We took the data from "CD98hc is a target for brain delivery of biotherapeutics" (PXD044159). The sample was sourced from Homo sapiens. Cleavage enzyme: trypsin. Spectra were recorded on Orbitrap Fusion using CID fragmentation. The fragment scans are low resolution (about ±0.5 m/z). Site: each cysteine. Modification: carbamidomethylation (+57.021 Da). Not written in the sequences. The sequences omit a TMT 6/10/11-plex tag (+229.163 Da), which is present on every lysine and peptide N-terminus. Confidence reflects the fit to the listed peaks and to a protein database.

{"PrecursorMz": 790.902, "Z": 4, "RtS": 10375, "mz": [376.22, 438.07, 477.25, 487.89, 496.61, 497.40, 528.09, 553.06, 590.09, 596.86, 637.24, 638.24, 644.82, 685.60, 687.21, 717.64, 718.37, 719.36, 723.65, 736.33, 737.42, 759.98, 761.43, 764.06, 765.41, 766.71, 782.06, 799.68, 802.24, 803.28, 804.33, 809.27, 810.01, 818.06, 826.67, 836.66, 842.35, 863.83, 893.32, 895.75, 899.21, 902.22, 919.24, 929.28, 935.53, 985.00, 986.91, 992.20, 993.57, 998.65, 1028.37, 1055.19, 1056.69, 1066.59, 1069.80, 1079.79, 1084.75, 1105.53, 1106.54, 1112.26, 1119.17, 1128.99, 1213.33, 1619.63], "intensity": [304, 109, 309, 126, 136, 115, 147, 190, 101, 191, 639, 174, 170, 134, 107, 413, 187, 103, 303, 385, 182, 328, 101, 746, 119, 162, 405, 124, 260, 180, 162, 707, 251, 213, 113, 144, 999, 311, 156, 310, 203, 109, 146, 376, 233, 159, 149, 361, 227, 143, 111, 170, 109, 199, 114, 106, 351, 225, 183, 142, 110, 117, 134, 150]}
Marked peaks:
376.22  y1 +K
477.25  y2 +T
637.24  y3 +C
736.33  y4 +V
993.57  y7 +SGI
1106.54  y8 +L
863.83  y13 2+
985.00  y15 2+ +NQ
893.32  b6
1105.53  b8 +VI
596.86  b9 2+ +S
935.53  b14 2+
1213.33  b20 2+
718.37  y4-H2O
1119.17  b18-H2O 2+
1028.37  y16 2+ or b16 2+
1084.75  b17 2+ or y17 2+
638.24  y3 13C
737.42  y4 13C
Sequences that fit:
1. TGPCFTVISNQM(ox)CQGQLSGIVCTK (confidence 0.90)
PTMs: oxidation on M12
Chemical formula: C127[13C]8H224N34[15N]2O42S4
Monoisotopic mass: 3159.5591 Da
Share of listed intensity explained: 31%
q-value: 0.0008
Protein: Fibrillin-1 (FBN1, P35555)
Residues: 183-206
Taxon: Homo sapiens
Observed mass: 3159.579 Da
Order not shown by the fragments: T1-T6, V7-I8, N10-Q11, M12-Q14, G15-Q16, S18-I20